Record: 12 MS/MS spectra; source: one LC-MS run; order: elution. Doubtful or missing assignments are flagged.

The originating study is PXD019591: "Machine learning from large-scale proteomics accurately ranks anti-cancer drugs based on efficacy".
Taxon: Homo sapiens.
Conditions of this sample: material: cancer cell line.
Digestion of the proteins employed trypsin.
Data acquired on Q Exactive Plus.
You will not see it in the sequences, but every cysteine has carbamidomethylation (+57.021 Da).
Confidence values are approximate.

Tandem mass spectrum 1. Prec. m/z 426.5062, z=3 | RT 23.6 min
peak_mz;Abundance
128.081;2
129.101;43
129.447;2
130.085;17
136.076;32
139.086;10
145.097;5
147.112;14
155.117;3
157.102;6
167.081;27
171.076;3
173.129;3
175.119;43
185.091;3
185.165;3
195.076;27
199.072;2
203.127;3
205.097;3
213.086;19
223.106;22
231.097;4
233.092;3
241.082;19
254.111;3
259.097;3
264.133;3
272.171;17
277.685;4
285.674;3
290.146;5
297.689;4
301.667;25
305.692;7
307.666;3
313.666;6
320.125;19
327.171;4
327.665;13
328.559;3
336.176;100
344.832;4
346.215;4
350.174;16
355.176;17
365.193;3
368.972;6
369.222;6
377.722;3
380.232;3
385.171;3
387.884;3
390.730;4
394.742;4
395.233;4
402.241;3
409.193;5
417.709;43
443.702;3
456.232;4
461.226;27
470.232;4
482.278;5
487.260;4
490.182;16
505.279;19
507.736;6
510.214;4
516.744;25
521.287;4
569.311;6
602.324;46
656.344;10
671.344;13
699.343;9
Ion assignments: 175.119 y1, 290.146 y2, 505.279 y4, 602.324 y5, 301.667 y5++, 385.171 y6++, 510.214 y8++, 259.097 b2, 487.260 y4-H2O, 671.344 y6-H3PO4, 336.176 y6-H3PO4++, 417.709 y7-H3PO4++, 461.226 y8-H3PO4++, 241.082 b2-H2O, 231.097 a2, 167.081 int. PS-H2O, 185.091 int. PS, 136.076 Imm-Y
First choice: EESYS(ph)PSKDR - secure, 99%

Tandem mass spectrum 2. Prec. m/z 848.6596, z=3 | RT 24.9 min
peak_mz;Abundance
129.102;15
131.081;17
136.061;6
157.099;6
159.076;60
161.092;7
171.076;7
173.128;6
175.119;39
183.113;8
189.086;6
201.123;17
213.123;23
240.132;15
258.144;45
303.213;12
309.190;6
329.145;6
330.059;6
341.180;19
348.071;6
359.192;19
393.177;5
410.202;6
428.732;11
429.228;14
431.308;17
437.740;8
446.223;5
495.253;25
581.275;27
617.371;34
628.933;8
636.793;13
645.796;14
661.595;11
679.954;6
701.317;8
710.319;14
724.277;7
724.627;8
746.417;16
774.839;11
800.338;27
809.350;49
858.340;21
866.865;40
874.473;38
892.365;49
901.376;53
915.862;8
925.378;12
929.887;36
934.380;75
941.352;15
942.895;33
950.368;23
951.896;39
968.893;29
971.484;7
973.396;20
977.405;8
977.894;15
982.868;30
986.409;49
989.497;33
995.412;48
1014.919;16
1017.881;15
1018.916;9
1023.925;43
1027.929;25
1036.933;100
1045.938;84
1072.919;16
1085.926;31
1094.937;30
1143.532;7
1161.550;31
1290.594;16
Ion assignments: 175.119 y1, 303.213 y2, 431.308 y3, 617.371 y5, 309.190 y5++, 746.417 y6, 874.473 y7, 437.740 y7++, 989.497 y8, 495.253 y8++, 1161.550 y10, 581.275 y10++, 1290.594 y11, 645.796 y11++, 710.319 y12++, 774.839 y13++, 858.340 y14++, 159.076 b2, 258.144 b3, 359.192 b4, 446.223 b5, 428.732 y7-H2O++, 429.228 y7-NH3++, 971.484 y8-H2O, 1143.532 y10-H2O, 636.793 y11-H2O++, 701.317 y12-H2O++, 809.350 y14-H3PO4++, 866.865 y15-H3PO4++, 950.368 y16-H3PO4++, 1094.937 y19-H3PO4++, 240.132 b3-H2O, 341.180 b4-H2O, 131.081 a2, 129.102 int. GV-CO, 157.099 int. GV, 161.092 int. TS-CO, 171.076 int. TS-H2O, 173.128 int. VT-CO, 183.113 int. VT-H2O, 189.086 int. TS, 201.123 int. VT
First choice: TGVTSTS(ph)DS(ph)EEEGDDQEGEKKR - probable, 90%

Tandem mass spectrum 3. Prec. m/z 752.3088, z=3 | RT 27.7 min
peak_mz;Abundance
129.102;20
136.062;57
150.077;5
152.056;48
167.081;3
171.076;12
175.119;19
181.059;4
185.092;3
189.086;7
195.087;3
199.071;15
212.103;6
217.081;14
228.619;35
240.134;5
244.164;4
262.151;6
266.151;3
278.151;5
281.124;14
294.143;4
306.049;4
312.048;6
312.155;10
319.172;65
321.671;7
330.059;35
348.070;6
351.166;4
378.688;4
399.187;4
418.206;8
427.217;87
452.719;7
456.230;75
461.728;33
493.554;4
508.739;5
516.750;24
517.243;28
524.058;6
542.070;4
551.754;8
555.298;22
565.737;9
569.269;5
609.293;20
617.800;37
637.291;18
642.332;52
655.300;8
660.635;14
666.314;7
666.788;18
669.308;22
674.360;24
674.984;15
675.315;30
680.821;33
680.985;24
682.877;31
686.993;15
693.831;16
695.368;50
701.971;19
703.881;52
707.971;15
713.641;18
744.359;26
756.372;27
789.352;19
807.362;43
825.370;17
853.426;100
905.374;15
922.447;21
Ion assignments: 175.119 y1, 262.151 y2, 319.172 y3, 456.230 y4, 228.619 y4++, 555.298 y5, 278.151 y5++, 642.332 y6, 321.671 y6++, 756.372 y7, 378.688 y7++, 853.426 y8, 427.217 y8++, 666.788 y12++, 217.081 b2, 655.300 b6, 418.206 y8-H2O++, 922.447 y9-H3PO4, 461.728 y9-H3PO4++, 565.737 y10-H2O++, 617.800 y12-H3PO4++, 199.071 b2-H2O, 312.155 b3-H2O, 399.187 b4-H2O, 637.291 b6-H2O, 825.370 b8-H3PO4, 189.086 a2, 167.081 int. PS-H2O, 185.092 int. PS, 195.087 int. HG, 212.103 int. PN
First choice: ESLSTHTS(ph)PSQS(ph)PNSVHGSR - favoured, 65%; or ESLSTHT(ph)SPSQS(ph)PNSVHGSR - outside chance, 20%; or ESLS(ph)THTSPSQS(ph)PNSVHGSR - outside chance, 5%; or ESLST(ph)HTSPSQS(ph)PNSVHGSR - outside chance, 5%

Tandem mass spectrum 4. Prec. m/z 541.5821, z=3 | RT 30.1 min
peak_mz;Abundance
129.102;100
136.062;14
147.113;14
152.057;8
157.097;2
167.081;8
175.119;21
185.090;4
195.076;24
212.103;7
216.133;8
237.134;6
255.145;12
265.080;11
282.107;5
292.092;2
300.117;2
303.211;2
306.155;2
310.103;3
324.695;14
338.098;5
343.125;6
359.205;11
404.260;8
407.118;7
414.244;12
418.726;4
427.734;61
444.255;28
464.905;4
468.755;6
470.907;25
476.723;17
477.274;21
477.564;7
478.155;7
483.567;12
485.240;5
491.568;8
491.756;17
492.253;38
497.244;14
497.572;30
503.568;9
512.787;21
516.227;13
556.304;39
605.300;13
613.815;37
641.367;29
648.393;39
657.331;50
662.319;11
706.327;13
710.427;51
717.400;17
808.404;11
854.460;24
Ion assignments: 175.119 y1, 303.211 y2, 404.260 y3, 648.393 y5, 324.695 y5++, 476.723 y7++, 605.300 y10++, 706.327 y12++, 503.568 y13+++, 212.103 b2, 717.400 y6-H3PO4, 359.205 y6-H3PO4++, 854.460 y7-H3PO4, 427.734 y7-H3PO4++, 477.274 y8-H3PO4++, 512.787 y9-H3PO4++, 556.304 y10-H3PO4++, 613.815 y11-H3PO4++, 657.331 y12-H3PO4++, 195.076 b2-NH3, 282.107 b3-NH3, 237.134 int. VH, 300.117 int. PSD
First choice: NPSDSAVHS(ph)PFTKR - secure, 99%

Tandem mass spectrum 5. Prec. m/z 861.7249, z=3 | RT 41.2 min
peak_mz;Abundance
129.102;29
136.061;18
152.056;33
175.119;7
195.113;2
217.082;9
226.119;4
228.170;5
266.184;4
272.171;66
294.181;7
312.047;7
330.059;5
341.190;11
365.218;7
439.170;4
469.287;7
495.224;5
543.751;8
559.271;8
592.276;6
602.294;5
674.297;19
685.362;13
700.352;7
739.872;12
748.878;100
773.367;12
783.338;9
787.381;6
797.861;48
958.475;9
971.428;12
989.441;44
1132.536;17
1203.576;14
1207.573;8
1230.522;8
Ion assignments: 175.119 y1, 272.171 y2, 439.170 y3, 783.338 y6, 1230.522 y10, 797.861 y14++, 217.082 b2, 559.271 b5, 674.297 b6, 787.381 b7, 989.441 b9, 495.224 b9++, 543.751 b10++, 592.276 b11++, 341.190 y3-H3PO4, 469.287 y4-H3PO4, 685.362 y6-H3PO4, 958.475 y8-H3PO4, 1132.536 y10-H3PO4, 1203.576 y11-H3PO4, 602.294 y11-H3PO4++, 700.352 y13-H3PO4++, 748.878 y14-H3PO4++, 971.428 b9-H2O, 195.113 int. PP, 228.170 int. VK, 294.181 int. PPV, 365.218 int. PPVA
First choice: TDVKDDLSDPPVASSCISEKS(ph)PR - secure, 99%

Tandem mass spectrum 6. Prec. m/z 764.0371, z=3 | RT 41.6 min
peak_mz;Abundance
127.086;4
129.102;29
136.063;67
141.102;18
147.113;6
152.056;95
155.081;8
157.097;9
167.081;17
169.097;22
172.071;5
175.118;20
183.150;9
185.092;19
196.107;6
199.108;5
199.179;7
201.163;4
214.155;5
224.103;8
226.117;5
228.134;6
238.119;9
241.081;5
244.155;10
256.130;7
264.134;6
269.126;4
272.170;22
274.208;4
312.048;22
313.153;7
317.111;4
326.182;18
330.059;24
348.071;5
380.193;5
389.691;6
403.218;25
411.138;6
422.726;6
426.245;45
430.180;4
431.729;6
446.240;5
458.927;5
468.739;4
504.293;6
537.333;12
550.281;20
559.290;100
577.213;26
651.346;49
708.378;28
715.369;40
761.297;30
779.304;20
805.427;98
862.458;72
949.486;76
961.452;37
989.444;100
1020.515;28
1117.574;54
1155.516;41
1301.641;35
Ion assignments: 175.118 y1, 272.170 y2, 426.245 y4, 326.182 y7++, 708.378 y8, 805.427 y9, 403.218 y9++, 862.458 y10, 431.729 y10++, 949.486 y11, 1020.515 y12, 1117.574 y13, 559.290 y13++, 1301.641 y15, 411.138 b3, 779.304 b7, 989.444 b9, 550.281 y13-H2O++, 577.213 b5-H2O, 761.297 b7-H2O, 389.691 b8-H3PO4++, 446.240 b9-H3PO4++, 1155.516 b11-H2O, 961.452 a9, 127.086 int. GP-CO, 141.102 int. PA-CO, 155.081 int. GP, 157.097 int. PS-CO, 167.081 int. PS-H2O, 169.097 int. PA, 185.092 int. PS, 226.117 int. PGA, 238.119 int. SPA-H2O, 256.130 int. SPA, 380.193 int. PGPGA
First choice: SRS(ph)PSPSPLPSPASGPGPGAPGPR - favoured, 80%; or SRSPS(ph)PSPLPSPASGPGPGAPGPR - outside chance, 10%; or S(ph)RSPSPSPLPSPASGPGPGAPGPR - outside chance, 10%

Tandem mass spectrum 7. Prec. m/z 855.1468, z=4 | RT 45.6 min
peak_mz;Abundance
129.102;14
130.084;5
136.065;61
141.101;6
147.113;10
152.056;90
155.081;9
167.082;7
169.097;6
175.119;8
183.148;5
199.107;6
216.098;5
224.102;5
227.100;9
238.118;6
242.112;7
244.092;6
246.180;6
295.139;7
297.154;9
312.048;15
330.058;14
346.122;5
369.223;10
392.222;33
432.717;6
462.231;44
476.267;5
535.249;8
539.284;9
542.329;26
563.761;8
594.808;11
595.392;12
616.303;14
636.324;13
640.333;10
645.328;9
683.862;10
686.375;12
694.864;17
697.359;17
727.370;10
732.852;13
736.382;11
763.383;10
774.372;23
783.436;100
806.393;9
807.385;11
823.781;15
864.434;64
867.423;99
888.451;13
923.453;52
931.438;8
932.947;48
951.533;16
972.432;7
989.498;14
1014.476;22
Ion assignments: 147.113 y1, 246.180 y2, 542.329 y5, 686.375 y7, 783.436 y8, 392.222 y8++, 951.533 y10, 476.267 y10++, 640.333 b6, 727.370 b7, 864.434 b8, 432.717 b8++, 594.808 b11++, 645.328 b12++, 694.864 b13++, 867.423 b16++, 932.947 b17++, 1014.476 b18++, 129.102 y1-H2O, 130.084 y1-NH3, 539.284 y12-H3PO4++, 636.324 b12-H2O++, 736.382 b14-H2O++, 141.101 int. PA-CO, 155.081 int. PG, 169.097 int. PA, 199.107 int. PE-CO, 216.098 int. NT, 224.102 int. PGS-H2O, 227.100 int. PE, 242.112 int. PGS, 297.154 int. PAQ, 346.122 int. TED
First choice: SRPEAVSHPLNTVTEDMYTNGS(ph)PAPGSPAQVK - probable, 90%

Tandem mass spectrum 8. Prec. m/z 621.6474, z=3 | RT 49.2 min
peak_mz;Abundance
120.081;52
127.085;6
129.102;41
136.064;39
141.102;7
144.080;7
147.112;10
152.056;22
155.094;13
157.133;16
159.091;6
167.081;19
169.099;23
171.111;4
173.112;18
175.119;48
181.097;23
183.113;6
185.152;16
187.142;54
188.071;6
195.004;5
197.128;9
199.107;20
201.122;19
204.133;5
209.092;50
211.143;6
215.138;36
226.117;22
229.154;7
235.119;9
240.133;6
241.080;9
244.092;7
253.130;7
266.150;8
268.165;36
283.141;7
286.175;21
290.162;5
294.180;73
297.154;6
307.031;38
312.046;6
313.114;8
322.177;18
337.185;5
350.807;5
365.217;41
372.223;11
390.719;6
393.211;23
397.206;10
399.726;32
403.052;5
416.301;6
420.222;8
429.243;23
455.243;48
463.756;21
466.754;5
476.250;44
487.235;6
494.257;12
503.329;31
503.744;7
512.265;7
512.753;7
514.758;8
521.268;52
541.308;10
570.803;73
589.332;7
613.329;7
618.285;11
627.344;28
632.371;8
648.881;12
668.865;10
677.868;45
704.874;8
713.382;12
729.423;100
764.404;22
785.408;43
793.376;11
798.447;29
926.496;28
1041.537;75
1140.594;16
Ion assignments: 175.119 y1, 416.301 y3, 503.329 y4, 632.371 y5, 729.423 y6, 365.217 y6++, 512.753 y8++, 512.265 b5, 798.447 y7-H3PO4, 399.726 y7-H3PO4++, 926.496 y8-H3PO4, 463.756 y8-H3PO4++, 503.744 y8-H2O++, 1041.537 y9-H3PO4, 521.268 y9-H3PO4++, 1140.594 y10-H3PO4, 570.803 y10-H3PO4++, 627.344 y11-H3PO4++, 677.868 y12-H3PO4++, 713.382 y13-H3PO4++, 209.092 b2-H2O, 322.177 b3-H2O, 393.211 b4-H2O, 494.257 b5-H2O, 199.107 a2, 183.113 int. SL-H2O, 187.142 int. TL-CO, 197.128 int. TL-H2O, 201.122 int. SL, 211.143 int. PL, 215.138 int. TL, 244.092 int. DQ, 268.165 int. LAT-H2O, 286.175 int. LAT
First choice: EPLATLVDQS(ph)PESLKR - secure, 99%

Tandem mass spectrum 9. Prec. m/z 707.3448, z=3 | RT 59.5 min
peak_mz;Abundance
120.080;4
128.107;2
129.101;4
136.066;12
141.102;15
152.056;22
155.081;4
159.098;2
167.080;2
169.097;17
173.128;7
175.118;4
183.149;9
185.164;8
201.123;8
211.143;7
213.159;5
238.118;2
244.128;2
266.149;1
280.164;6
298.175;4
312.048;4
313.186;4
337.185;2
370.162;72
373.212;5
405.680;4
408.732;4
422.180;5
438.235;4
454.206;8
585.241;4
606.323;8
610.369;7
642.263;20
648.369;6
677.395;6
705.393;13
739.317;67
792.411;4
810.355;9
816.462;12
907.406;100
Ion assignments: 175.118 y1, 422.180 y3, 585.241 y4, 642.263 y5, 739.317 y6, 370.162 y6++, 810.355 y7, 405.680 y7++, 907.406 y8, 454.206 y8++, 201.123 b2, 298.175 b3, 280.164 b3-H2O, 173.128 a2, 141.102 int. PA-CO, 155.081 int. PG, 169.097 int. PA, 183.149 int. PL-CO, 211.143 int. PL, 266.149 int. PAP
First choice: VTPLPSLAS(ph)PAVPAPGYCSR - probable, 85%; or VTPLPS(ph)LASPAVPAPGYCSR - outside chance, 5%

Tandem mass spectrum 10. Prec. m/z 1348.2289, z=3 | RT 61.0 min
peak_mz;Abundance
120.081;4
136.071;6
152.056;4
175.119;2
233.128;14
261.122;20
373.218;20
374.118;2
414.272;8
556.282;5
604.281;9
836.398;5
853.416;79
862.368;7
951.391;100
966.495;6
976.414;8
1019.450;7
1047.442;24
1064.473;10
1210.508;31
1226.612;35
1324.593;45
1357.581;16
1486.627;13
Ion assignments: 175.119 y1, 373.218 y3, 951.391 y8, 1064.473 y9, 1324.593 y11, 604.281 b5, 862.368 b7, 976.414 b8, 1047.442 b9, 1210.508 b10, 1357.581 b11, 1486.627 b12, 556.282 y5-H3PO4, 853.416 y8-H3PO4, 966.495 y9-H3PO4, 1226.612 y11-H3PO4, 1019.450 y18-NH3++, 233.128 int. PY-CO, 261.122 int. PY, 374.118 int. DEE, 120.081 Imm-F
First choice: RANFDEENAYFEDEEEDSSNVDLPYIPAENS(ph)PTR - probable, 90%

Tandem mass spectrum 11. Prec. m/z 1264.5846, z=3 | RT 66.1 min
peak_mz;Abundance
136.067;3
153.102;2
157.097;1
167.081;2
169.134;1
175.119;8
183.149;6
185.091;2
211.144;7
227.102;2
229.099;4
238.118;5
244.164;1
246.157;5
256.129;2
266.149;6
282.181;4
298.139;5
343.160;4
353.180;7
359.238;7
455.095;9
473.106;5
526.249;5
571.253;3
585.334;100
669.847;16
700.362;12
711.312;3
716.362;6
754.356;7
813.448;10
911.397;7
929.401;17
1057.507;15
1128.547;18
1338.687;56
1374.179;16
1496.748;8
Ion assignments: 175.119 y1, 246.157 y2, 359.238 y3, 585.334 y5, 700.362 y6, 813.448 y7, 1057.507 y9, 1128.547 y10, 1338.687 y12, 669.847 y12++, 1496.748 y14, 298.139 b3, 929.401 b10, 911.397 b10-H2O, 157.097 int. PS-CO, 167.081 int. PS-H2O, 183.149 int. PL-CO, 185.091 int. PS, 211.144 int. PL, 227.102 int. EP, 229.099 int. PM, 238.118 int. PSA-H2O, 256.129 int. PSA, 266.149 int. APP, 282.181 int. APL, 343.160 int. PSAS, 353.180 int. SAPP, 526.249 int. PLAED, 571.253 int. PMPSAS
First choice: AEPMPSASSAPPASSLYSS(ph)PVNSSAPLAEDIDPELAR - uncertain, 45%; or AEPMPSASSAPPASSLYS(ph)SPVNSSAPLAEDIDPELAR - outside chance, 10%; or AEPMPSASSAPPASS(ph)LYSSPVNSSAPLAEDIDPELAR - outside chance, 10%; or AEPMPSASSAPPAS(ph)SLYSSPVNSSAPLAEDIDPELAR - outside chance, 10%; or anything else - outside chance, 25%

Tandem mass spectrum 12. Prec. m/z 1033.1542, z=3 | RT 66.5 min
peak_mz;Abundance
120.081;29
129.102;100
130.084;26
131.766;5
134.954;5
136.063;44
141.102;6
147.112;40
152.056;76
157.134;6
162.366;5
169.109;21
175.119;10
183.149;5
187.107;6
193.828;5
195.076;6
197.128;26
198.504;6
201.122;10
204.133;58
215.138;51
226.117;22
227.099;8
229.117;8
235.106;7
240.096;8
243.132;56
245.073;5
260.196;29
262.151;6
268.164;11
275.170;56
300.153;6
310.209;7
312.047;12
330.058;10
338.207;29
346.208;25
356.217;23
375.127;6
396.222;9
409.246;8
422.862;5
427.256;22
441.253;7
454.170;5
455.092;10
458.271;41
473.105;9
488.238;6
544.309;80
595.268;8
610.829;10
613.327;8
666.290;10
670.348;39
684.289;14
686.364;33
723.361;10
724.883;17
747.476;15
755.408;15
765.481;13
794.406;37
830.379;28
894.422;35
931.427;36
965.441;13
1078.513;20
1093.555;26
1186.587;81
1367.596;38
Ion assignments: 147.112 y1, 204.133 y2, 275.170 y3, 346.208 y4, 544.309 y6, 243.132 b2, 356.217 b3, 427.256 b4, 765.481 b7, 610.829 b12++, 724.883 b14++, 129.102 y1-H2O, 130.084 y1-NH3, 187.107 y2-NH3, 613.327 y7-H3PO4, 670.348 y8-H3PO4, 830.379 y9-H3PO4, 931.427 y10-H3PO4, 1367.596 y14-H3PO4, 684.289 y14-H3PO4++, 338.207 b3-H2O, 409.246 b4-H2O, 747.476 b7-H2O, 215.138 a2, 201.122 int. LS, 229.117 int. ID, 268.164 int. PIG, 300.153 int. DAI, 595.268 int. PIGPDD, 120.081 Imm-F
First choice: ELLAKPIGPDDAIDALSSDFTCGS(ph)PTAAGK - secure, 99%